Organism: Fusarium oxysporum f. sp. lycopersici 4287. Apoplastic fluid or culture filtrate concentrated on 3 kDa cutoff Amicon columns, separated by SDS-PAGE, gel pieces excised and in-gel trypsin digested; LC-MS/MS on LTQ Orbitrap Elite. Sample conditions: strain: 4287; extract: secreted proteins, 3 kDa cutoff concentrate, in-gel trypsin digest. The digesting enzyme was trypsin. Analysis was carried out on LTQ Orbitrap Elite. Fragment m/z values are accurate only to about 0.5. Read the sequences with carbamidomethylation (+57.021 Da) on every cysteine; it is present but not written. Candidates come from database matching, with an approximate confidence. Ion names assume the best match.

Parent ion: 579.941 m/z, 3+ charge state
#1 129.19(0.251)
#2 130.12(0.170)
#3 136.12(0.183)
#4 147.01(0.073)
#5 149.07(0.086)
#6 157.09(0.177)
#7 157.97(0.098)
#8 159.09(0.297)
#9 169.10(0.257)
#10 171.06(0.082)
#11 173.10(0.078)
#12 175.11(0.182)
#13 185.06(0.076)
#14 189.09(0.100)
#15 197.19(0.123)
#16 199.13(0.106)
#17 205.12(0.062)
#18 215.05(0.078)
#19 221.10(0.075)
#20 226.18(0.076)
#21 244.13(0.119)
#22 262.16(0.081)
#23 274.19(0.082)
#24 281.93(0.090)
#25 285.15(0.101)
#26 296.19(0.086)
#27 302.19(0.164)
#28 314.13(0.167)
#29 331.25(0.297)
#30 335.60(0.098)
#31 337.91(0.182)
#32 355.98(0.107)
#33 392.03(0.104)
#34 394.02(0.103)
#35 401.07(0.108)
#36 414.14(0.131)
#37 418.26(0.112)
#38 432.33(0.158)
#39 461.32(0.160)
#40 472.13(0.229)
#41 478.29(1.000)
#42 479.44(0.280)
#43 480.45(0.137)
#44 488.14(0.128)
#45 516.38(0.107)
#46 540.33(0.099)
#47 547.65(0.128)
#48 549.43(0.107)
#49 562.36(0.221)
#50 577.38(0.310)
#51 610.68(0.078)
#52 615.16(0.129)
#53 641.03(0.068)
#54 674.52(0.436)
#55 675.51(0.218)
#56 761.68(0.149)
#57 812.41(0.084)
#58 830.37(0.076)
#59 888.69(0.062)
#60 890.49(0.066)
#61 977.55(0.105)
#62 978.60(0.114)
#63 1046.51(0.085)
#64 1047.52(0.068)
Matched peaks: y_1 175.11, y_2 274.19, y_3 331.25, y_4 478.29, y_5 577.38, y_6 674.52, y_6²⁺ 337.91, y_8 890.49, y_9 977.55, y_11²⁺ 610.68, y_13²⁺ 761.68, y_4-NH3 461.32, b_2-H2O 199.13, b_7-H2O 830.37, a_2 189.09, b_3-H2O or y_3-NH3 314.13, W immonium 159.09, y_4 13C 479.44, y_6 13C 675.51
Suggested sequence: ESDWDKSESPVFGVR
Conf.: 99%
Mods: none
Calculated mass: 1736.8006 Da
Backbone bonds with an ion: 10 of 14
Residues the ladder does not order: E1-S2, D3-W4, D5-K6, E8-S9